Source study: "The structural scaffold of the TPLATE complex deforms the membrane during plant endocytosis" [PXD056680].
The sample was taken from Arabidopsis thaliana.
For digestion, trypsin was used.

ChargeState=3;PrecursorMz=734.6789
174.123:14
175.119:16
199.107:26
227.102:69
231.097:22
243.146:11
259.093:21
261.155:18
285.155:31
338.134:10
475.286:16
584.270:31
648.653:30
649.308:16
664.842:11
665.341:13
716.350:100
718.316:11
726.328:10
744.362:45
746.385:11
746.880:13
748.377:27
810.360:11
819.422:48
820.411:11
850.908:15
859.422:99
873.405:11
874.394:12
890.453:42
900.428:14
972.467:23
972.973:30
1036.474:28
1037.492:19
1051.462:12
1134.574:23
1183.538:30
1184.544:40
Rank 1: EEPEPENKDPFAASE[+57.0215]TINK (confidence 75%)
Precursor neutral mass: 2201.015 Da
Fragment ions: a2 at 231.097; y2-H2O at 243.146; b2 at 259.093; y2 at 261.155; b3-H2O at 338.134; y4 at 475.286; int. PENKD at 584.270; y17+++ at 648.653; y6 at 748.377; y7 at 819.422; y15-NH3++ at 850.908; y15++ at 859.422; y8 at 890.453; y17++ at 972.467; y17++ isotope at 972.973; y10 at 1134.574